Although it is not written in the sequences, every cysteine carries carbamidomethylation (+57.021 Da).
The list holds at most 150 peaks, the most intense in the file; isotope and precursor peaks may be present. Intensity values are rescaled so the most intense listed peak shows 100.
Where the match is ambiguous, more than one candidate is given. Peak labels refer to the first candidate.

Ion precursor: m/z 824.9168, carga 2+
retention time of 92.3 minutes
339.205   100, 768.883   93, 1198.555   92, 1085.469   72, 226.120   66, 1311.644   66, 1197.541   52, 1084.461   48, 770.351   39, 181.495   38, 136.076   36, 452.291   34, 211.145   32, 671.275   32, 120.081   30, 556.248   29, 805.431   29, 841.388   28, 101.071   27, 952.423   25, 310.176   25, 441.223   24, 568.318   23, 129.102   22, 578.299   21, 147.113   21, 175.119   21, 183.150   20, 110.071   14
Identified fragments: 101.071 imm Q | 129.102 y1-H2O | 136.076 imm Y | 147.113 y1 | 183.150 a2 | 211.145 b2 | 226.120 int. PQ | 310.176 y2 | 339.205 b3 | 441.223 y3 | 452.291 b4 | 556.248 y4 | 671.275 y5 | 770.351 y6 | 841.388 y7 | 952.423 y8-NH3 | 1084.461 y9 | 1197.541 y10
Match: LPQLLDQAVDDMYK
Match confidence: 99%
Modified residues: none
Elemental formula: C73H117N17O24S
Share of listed intensity explained: 57%
Bonds covered: 11 of 13
From protein: Serine-threonine phosophatase 2C (PP2C) (TGME49_231850, A0A125YZ64)
Location: 112-125
Species: Toxoplasma gondii
Neutral mass: 1647.819 Da

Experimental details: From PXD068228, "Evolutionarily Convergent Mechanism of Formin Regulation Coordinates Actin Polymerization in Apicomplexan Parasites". Sampled organism(s): Toxoplasma gondii ME49. Experimental condition: strain: ME49; extract: in-gel tryptic digest. Enzyme used for proteolysis: trypsin. The instrument was Orbitrap Eclipse.